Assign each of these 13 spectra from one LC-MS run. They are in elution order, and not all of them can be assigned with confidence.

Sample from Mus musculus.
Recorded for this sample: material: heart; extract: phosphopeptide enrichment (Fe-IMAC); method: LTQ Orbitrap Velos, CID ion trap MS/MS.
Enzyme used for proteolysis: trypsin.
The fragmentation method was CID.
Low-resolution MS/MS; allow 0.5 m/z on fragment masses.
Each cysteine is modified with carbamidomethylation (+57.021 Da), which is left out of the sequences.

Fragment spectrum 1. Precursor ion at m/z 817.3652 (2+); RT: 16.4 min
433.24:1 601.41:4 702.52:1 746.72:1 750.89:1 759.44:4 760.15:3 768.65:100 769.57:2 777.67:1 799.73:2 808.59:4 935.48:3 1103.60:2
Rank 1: AAAQYSSQKS[+79.9663]VEER (40%); else AAAQYSS[+79.9663]QKSVEER (10%); else AAAQYS[+79.9663]SQKSVEER (10%)
Fragment matches for the leading candidate:
p-H3PO4++ 768.65
p-H2O++ 808.59
y5-H3PO4 601.41
b9 935.48
b11-H3PO4 1103.60
y3 433.24

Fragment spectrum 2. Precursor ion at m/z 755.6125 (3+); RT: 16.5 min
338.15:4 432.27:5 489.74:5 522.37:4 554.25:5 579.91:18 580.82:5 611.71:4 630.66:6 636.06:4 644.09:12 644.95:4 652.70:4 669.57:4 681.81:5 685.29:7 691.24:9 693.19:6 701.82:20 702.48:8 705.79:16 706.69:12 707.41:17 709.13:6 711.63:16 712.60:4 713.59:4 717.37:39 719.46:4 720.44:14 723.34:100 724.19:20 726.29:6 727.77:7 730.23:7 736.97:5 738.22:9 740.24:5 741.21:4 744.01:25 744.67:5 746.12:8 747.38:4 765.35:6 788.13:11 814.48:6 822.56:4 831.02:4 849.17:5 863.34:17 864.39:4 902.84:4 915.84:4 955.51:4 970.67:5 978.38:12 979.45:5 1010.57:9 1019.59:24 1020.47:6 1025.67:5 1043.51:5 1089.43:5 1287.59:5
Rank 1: VQGREDENDDEDGDS[+79.9663]GEYR (95%); else VQGREDENDDEDGDSGEY[+79.9663]R (5%)
Fragment matches for the leading candidate:
p-H3PO4+++ 723.34
y12-H2O++ 717.37
y17++ 1019.59
b12++ 701.82
b10++ 579.91
y7 863.34
y8 978.38
b11++ 644.09
b14++ or y6-H2O 788.13
y5 691.24
y17-H2O++ 1010.57
b6 685.29
y12++ 726.29
y7-H3PO4 765.35
b7 814.48
y9++ 554.25
y8 isotope 979.45
b9 1043.51
b11 1287.59
b9++ 522.37
y10++ 611.71
y7 isotope 864.39
y2 338.15
b15-H3PO4++ 822.56

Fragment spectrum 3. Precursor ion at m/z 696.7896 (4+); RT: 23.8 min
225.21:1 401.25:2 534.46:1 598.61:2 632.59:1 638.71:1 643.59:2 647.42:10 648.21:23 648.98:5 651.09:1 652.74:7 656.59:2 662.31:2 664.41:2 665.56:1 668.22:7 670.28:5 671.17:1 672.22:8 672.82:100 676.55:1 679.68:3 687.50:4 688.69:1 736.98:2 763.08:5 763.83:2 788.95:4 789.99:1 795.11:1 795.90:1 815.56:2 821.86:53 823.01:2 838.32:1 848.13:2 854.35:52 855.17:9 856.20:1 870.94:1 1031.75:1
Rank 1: S[+79.9663]HPRPAEEYEDDAERRS[+79.9663]PTPER (35%); else SHPRPAEEYEDDAERRS[+79.9663]PT[+79.9663]PER (25%); else S[+79.9663]HPRPAEEYEDDAERRSPT[+79.9663]PER (20%)
Fragment matches for the leading candidate:
y11-H3PO4++ 648.21
b11-H3PO4++ 647.42
y6-H3PO4 668.22
y3 401.25

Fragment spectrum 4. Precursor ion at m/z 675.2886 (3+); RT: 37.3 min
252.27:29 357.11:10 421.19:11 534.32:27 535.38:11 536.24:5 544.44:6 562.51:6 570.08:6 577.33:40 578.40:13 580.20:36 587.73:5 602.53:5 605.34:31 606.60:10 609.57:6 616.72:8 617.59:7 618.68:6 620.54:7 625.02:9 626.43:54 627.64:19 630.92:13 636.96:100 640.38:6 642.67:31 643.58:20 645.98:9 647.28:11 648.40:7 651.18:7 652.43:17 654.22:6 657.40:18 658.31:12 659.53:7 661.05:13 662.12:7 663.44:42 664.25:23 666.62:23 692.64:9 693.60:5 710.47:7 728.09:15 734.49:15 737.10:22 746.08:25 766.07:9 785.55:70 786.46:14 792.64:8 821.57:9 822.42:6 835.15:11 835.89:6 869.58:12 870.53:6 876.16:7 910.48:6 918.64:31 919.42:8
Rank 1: STS[+79.9663]VDDTDKSSSEAIM[+15.9949]VR (75%); else S[+79.9663]TSVDDTDKSSSEAIM[+15.9949]VR (15%); else ST[+79.9663]SVDDTDKSSSEAIM[+15.9949]VR (10%)
Fragment matches for the leading candidate:
b12-H2O++ 636.96
y14++ 785.55
y16-H3PO4+++ 580.20
p-H3PO4+++ 642.67
y5 605.34
y16++ 918.64
y4 534.32
b14++ 746.08
y13++ 728.09
y6 734.49
y16-H3PO4++ 869.58
y3 421.19
y15++ 835.15
y4 isotope 535.38
b4-H3PO4 357.11
y7 821.57
b12++ 645.98
b13++ 710.47
b5 570.08
y10++ 562.51
y7 isotope 822.42
b11++ 602.53

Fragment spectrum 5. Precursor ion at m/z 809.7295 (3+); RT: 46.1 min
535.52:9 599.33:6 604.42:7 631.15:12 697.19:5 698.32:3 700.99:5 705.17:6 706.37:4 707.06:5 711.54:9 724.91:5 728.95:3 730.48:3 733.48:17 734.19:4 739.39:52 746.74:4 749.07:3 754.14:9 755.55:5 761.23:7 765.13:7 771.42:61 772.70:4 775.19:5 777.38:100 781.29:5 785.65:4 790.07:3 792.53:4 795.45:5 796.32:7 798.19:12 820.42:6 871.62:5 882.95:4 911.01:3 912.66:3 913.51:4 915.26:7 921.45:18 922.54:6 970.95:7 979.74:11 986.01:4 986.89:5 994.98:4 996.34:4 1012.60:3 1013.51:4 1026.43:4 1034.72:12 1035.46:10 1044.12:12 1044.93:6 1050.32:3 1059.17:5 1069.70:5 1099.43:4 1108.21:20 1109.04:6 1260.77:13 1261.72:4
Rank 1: LVKEESARSS[+79.9663]PELTSESLTQR (75%); else LVKEESARS[+79.9663]SPELTSESLTQR (15%); else LVKEES[+79.9663]ARSSPELTSESLTQR (5%)
Fragment matches for the leading candidate:
p-H3PO4+++ 777.38
y19+++ or b7-H2O 739.39
y19++ 1108.21
y8 921.45
y6 733.48
y11 1260.77
y11++ 631.15
y18++ 1044.12
y9 1034.72
y17++ 979.74
y18-H2O++ or y18-NH3++ 1035.46
b13++ 754.14
b10-H3PO4++ 535.52
y5 604.42
y8 isotope 922.54
b5 599.33
y7 820.42
b13-H3PO4++ 705.17
b10-H3PO4 1069.70
b14-H3PO4++ 755.55
y15++ 871.62
y11 isotope 1261.72
b8 913.51
b18++ 1012.60

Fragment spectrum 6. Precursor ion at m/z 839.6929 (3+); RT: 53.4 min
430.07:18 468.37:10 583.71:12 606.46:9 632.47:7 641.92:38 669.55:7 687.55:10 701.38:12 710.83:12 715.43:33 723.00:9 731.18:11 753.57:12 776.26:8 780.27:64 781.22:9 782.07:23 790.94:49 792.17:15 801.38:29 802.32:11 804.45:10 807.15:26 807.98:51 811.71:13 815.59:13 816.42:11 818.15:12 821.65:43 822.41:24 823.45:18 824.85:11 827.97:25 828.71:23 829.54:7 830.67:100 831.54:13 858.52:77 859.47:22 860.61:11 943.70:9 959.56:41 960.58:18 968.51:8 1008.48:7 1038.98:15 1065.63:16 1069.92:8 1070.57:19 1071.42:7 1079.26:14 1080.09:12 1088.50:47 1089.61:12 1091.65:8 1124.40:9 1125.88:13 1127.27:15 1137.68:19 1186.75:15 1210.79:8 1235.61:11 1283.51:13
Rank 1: NEPRSSDS[+79.9663]EEAFETPESTTPVK (30%); else NEPRSS[+79.9663]DSEEAFETPESTTPVK (30%); else NEPRS[+79.9663]SDSEEAFETPESTTPVK (25%)
Fragment matches for the leading candidate:
b14++ 830.67
y8 858.52
b13++ 780.27
y10 1088.50
y9 959.56
b11++ 641.92
b12++ 715.43
p-H3PO4+++ 807.15
y8 isotope 859.47
y20++ 1137.68
y10-H2O 1070.57
y9 isotope 960.58
b19-H3PO4++ 1038.98
y10 isotope 1089.61
b13-H3PO4++ 731.18
y11 1235.61
b10++ 606.46
b16++ 943.70
y6 632.47
y10-H2O isotope 1071.42

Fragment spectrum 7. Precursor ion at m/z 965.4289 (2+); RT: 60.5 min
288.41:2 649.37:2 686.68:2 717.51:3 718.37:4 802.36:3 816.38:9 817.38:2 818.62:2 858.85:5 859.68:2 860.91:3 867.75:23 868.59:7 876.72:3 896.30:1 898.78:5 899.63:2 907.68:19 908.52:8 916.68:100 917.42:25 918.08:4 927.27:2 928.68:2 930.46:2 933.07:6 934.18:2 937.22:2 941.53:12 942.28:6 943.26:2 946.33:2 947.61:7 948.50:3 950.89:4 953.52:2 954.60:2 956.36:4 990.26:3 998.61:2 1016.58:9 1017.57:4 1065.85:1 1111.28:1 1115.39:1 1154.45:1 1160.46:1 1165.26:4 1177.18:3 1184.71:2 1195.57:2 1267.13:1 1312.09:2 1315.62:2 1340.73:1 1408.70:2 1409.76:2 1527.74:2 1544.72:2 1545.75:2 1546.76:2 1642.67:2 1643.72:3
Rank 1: LPS[+79.9663]GSGPAS[+79.9663]PTTGSAVDIR (80%); else LPSGS[+79.9663]GPAS[+79.9663]PTTGSAVDIR (10%)
Fragment matches for the leading candidate:
p-H3PO4++ 916.68
b9-H3PO4 816.38
y10 1016.58
y10 isotope 1017.57
p-H2O++ 956.36
y7 717.51
b9-H3PO4 isotope 817.38
b16 1527.74
y14 1408.70
b17-H3PO4 isotope 1545.75
b17-H3PO4 1544.72
b17 1642.67
b8-H3PO4 649.37
b12-H3PO4 1115.39

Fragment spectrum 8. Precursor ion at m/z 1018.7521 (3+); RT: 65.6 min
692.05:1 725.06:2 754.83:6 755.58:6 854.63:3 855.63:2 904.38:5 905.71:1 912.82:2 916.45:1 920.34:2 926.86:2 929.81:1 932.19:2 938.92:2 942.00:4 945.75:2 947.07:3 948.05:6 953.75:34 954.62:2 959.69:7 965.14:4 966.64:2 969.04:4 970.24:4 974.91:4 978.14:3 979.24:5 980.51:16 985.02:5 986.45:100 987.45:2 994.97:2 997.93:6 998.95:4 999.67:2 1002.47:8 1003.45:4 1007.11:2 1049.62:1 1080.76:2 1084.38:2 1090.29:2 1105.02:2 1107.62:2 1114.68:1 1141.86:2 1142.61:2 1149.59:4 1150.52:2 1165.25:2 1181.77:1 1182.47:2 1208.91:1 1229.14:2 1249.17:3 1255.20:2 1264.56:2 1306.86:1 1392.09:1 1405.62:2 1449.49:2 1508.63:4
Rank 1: M[+15.9949]GQAGS[+79.9663]TIS[+79.9663]NSHAQPFDFPDDSQNAKK (30%); else M[+15.9949]GQAGS[+79.9663]TISNS[+79.9663]HAQPFDFPDDSQNAKK (25%); else M[+15.9949]GQAGS[+79.9663]T[+79.9663]ISNSHAQPFDFPDDSQNAKK (10%); else M[+15.9949]GQAGST[+79.9663]IS[+79.9663]NSHAQPFDFPDDSQNAKK (10%)
Fragment matches for the leading candidate:
p-H3PO4+++ 986.45
b17++ 953.75
y9 1002.47
y13++ 754.83
b17-H3PO4++ 904.38
y10 1149.59
y13 1508.63
y9 isotope 1003.45
b18-H3PO4++ 978.14
y15++ 854.63
y10 isotope 1150.52

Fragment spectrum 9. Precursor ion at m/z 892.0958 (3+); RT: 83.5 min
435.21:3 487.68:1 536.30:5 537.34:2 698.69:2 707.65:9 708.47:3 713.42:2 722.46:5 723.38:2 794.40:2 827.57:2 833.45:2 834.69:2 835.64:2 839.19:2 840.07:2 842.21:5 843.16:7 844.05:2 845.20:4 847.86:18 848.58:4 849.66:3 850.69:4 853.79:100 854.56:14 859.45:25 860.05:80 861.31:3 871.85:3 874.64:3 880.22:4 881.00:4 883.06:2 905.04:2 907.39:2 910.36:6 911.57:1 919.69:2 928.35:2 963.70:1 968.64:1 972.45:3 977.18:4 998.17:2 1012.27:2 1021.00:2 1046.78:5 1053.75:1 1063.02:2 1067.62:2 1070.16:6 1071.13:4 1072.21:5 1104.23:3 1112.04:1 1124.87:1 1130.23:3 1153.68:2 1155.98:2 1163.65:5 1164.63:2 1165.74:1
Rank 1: ATSRPINLGPSS[+79.9663]PNTEIHWTPYR (65%); else ATSRPINLGPS[+79.9663]SPNTEIHWTPYR (15%)
Fragment matches for the leading candidate:
b8 853.79
y6 859.45
y11++ 707.65
b19++ 1070.16
y4 536.30
b12-H3PO4 1163.65
b18++ 977.18
y3 435.21
y19++ 1130.23
y7 972.45
y4 isotope 537.34
b12-H3PO4 isotope 1164.63

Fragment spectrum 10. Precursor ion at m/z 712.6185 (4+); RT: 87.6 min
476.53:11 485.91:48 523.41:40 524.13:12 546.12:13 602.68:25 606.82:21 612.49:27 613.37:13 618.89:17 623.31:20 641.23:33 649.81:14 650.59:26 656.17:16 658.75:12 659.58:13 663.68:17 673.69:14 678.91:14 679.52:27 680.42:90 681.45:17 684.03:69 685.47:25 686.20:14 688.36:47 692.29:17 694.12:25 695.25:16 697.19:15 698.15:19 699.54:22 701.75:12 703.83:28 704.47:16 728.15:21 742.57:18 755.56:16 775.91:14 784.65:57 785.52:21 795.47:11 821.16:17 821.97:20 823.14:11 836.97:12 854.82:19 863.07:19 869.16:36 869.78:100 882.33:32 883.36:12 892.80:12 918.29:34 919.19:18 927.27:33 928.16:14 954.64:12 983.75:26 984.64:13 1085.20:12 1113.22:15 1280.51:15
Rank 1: NKPRPPSLSLLGGHLPSTLSDGPSS[+79.9663]PR (75%); else NKPRPPSLSLLGGHLPSTLSDGPS[+79.9663]SPR (20%)
Fragment matches for the leading candidate:
y6 680.42
b15++ 784.65
b14+++ 485.91
p-H3PO4++++ 688.36
b15+++ 523.41
y25+++ 869.16
b18-H2O++ 918.29
b18++ 927.27
y8 882.33
b19++ 983.75
b14++ 728.15
y5 623.31
y6 isotope 681.45
y13++ or y7-H3PO4 697.19
b22++ 1113.22
y12 1280.51
b13++ 659.58
y8 isotope 883.36
y7 795.47

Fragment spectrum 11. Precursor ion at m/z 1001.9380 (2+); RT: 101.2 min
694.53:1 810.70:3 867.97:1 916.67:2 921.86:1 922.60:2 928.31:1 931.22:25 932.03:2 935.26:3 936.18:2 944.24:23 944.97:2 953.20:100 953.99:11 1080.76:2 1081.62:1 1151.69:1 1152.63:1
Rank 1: TS[+79.9663]DSHEDAGTLDFSSLLK (60%); else T[+79.9663]SDSHEDAGTLDFSSLLK (20%); else TSDS[+79.9663]HEDAGTLDFSSLLK (5%)
Fragment matches for the leading candidate:
p-H3PO4++ 953.20
y15++ 810.70
y8 922.60
y6 694.53

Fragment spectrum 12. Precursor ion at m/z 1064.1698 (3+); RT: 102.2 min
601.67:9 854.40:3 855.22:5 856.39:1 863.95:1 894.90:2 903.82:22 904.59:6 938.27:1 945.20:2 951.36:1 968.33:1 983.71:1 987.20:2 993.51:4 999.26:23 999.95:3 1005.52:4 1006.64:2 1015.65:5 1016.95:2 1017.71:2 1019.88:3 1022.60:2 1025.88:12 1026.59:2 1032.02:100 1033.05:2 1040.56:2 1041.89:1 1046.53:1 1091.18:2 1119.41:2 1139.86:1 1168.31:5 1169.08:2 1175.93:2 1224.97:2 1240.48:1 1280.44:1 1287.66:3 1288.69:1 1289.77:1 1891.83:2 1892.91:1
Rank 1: LEEELELGFSAS[+79.9663]PPSRS[+79.9663]PPRFELSSLR (50%); else LEEELELGFSAS[+79.9663]PPS[+79.9663]RSPPRFELSSLR (20%); else LEEELELGFSAS[+79.9663]PPSRSPPRFELSS[+79.9663]LR (10%); else LEEELELGFSAS[+79.9663]PPSRSPPRFELS[+79.9663]SLR (5%)
Fragment matches for the leading candidate:
y15++ 903.82
y10++ 601.67
y14++ 855.22
y20++ 1168.31
b12-H3PO4 1287.66
y26+++ 1026.59
y18-H3PO4++ 1016.95
b17-H3PO4 1891.83
b12-H3PO4 isotope 1288.69
b17-H3PO4 isotope 1892.91

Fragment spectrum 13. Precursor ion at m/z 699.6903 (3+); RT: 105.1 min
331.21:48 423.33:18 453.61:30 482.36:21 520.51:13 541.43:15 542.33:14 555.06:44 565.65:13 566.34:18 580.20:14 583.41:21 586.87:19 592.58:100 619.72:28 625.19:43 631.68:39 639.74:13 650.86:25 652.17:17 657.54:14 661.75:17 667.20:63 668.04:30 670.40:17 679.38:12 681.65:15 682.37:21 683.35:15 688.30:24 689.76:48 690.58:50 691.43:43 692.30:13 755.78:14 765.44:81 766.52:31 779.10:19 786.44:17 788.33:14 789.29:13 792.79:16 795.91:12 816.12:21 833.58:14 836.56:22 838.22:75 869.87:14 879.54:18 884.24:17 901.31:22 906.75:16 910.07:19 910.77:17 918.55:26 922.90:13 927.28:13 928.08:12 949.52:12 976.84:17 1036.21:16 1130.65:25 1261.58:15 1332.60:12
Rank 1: [-17.0265]-QIPTPEDAVTILAGS[+79.9663]PLSPK (98%)
Fragment matches:
y7 765.44
y16++ 838.22
y3 331.21
b12++ 631.68
y7 isotope 766.52
b18-H2O++ 918.55
b11-H2O 1130.65
y8 836.56
b15++ 779.10
b4 423.33
b17++ 884.24
y5 541.43
b12 1261.58
b5 520.51
b13 1332.60
y9 949.52